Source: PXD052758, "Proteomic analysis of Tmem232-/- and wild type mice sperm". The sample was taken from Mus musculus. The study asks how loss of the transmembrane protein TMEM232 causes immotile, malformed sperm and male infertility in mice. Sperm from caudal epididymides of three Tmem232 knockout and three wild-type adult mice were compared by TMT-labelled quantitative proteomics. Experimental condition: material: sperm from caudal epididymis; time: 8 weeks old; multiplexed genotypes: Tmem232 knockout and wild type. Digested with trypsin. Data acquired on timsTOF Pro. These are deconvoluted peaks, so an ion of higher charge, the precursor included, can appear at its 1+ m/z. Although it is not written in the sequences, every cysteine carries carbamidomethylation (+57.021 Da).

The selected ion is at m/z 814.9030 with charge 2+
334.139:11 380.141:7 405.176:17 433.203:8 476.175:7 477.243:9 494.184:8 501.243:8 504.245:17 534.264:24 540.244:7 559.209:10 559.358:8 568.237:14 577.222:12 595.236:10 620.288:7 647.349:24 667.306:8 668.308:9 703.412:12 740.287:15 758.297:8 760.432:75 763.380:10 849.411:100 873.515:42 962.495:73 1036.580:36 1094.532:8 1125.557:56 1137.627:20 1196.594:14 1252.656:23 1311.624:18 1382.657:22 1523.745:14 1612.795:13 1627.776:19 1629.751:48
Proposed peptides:
  VFAN[Deamidated]AYLSDLGGCIK (prob. 99%)
Mods: deamidation on N4
Chemical formula: C73H113N17O23S
Calculated mass: 1627.7916 Da
Share of listed intensity explained: 47%
Bonds covered: 9 of 14
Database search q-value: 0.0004
Source protein: Aldehyde dehydrogenase 1A1 (Aldh1a1, P24549)
Location: 114-128
Protein's organism: Mus musculus
Precursor neutral mass: 1627.791 Da
Interpreted peaks: {"334.139": "int FAN[Deamidated]", "405.176": "int FAN[Deamidated]A", "433.203": "b4", "477.243": "y4", "504.245": "b5", "534.264": "y5", "647.349": "y6", "667.306": "b6", "849.411": "y8", "962.495": "y9", "1125.557": "y10", "1196.594": "y11", "1311.624": "y12", "1382.657": "y13"}